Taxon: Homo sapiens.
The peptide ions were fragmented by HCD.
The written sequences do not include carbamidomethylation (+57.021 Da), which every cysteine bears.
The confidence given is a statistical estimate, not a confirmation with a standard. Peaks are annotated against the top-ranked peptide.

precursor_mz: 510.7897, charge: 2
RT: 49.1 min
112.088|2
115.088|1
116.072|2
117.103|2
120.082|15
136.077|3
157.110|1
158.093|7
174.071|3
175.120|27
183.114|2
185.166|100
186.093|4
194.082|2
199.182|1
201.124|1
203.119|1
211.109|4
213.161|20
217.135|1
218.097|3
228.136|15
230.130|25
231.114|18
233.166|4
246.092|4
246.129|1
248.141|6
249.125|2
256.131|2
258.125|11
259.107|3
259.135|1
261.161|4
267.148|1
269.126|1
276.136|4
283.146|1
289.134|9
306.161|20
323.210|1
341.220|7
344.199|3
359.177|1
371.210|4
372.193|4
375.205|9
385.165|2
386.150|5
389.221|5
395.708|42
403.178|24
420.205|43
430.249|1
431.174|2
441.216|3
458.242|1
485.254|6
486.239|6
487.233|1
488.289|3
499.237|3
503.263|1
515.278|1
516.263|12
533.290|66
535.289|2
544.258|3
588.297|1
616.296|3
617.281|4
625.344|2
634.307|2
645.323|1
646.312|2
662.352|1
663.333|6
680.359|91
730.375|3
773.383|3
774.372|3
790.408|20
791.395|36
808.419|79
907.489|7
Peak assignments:
ion	m/z
imm R-NH3	112.088
imm F	120.082
y1-H2O	157.110
y1-NH3	158.093
y1	175.120
a2	185.166
b2	213.161
int(NM-CO)	218.097
int(VQ)	228.136
int(FL-CO)	233.166
int(NM)	246.092
int(QF-CO)	248.141
int(FL)	261.161
y4++	267.148
int(QF)	276.136
y2-NH3	289.134
y2	306.161
b3-H2O	323.210
b3	341.220
int(LNM)	359.177
int(VQF)	375.205
int(QFL)	389.221
y3-NH3	403.178
y3	420.205
b4	488.289
int(QFLN)	503.263
y4-H2O	515.278
y4-NH3	516.263
y4	533.290
y5-NH3	663.333
y5	680.359
y6-NH3	791.395
y6	808.419
y7	907.489
Peptide matches: {"LVQFLNMR": "firm"}
Modified residues: none; Intensity explained: 74%; Protein: tRNA wybutosine-synthesizing protein 3 homolog (TYW3, Q6IPR3); Position in protein: 33-40; Residues the ladder does not order: none